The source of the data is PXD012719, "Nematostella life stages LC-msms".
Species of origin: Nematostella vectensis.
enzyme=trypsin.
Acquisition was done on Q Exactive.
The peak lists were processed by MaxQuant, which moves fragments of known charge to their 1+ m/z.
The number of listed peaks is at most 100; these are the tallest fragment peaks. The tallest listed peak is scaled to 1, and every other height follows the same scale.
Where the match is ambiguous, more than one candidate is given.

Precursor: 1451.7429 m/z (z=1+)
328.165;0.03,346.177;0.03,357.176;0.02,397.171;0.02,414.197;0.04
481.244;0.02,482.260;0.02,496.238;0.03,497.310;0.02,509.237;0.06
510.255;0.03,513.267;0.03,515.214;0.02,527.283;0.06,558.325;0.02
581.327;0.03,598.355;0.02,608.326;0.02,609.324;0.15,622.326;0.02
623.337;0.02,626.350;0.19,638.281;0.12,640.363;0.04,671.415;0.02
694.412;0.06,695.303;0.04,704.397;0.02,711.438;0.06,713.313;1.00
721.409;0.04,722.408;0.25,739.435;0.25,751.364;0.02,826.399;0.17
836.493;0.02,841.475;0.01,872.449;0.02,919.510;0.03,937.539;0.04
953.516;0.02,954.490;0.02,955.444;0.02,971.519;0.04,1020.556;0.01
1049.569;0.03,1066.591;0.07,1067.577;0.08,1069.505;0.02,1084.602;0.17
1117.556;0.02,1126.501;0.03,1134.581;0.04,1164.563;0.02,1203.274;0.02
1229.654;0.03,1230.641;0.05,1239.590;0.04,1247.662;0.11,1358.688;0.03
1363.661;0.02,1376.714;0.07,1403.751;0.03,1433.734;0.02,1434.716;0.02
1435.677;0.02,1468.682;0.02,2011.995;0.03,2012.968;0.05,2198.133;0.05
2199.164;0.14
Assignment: VILGNELPTFYEG - confident
Mods: none
Monoisotopic mass: 1450.7344 Da
Mass error: +0.8 ppm
Backbone bonds with an ion: 10 of 12
Source protein: Proteasome subunit beta (NEMVEDRAFT_v1g101124, A7S1L2)
Protein positions: 185-197
Precursor neutral mass: 1450.736 Da
Fragment assignments:
- y4, 515.214
- y6, 713.313
- y7, 826.399
- y8, 955.444
- y10, 1126.501
- y11, 1239.590
- b5, 497.310
- b6, 626.350
- b7, 739.435
- b8, 836.493
- b9, 937.539
- b10, 1084.602
- b11, 1247.662
- b12, 1376.714
- y6-H2O, 695.303
- b6-NH3, 609.324
- b7-NH3, 722.408
- b10-H2O, 1066.591
- b10-NH3, 1067.577
- b11-H2O, 1229.654
- b11-NH3, 1230.641
- b12-H2O, 1358.688
- a6, 598.355
- a7, 711.438
- precursor-H2O, 1433.734
- precursor-NH3, 1434.716
- PTF-H2O internal, 328.165
- PTF internal, 346.177
- NEL internal, 357.176
- LGNE internal, 414.197
- PTFY internal, 509.237
- PTFYE internal, 638.281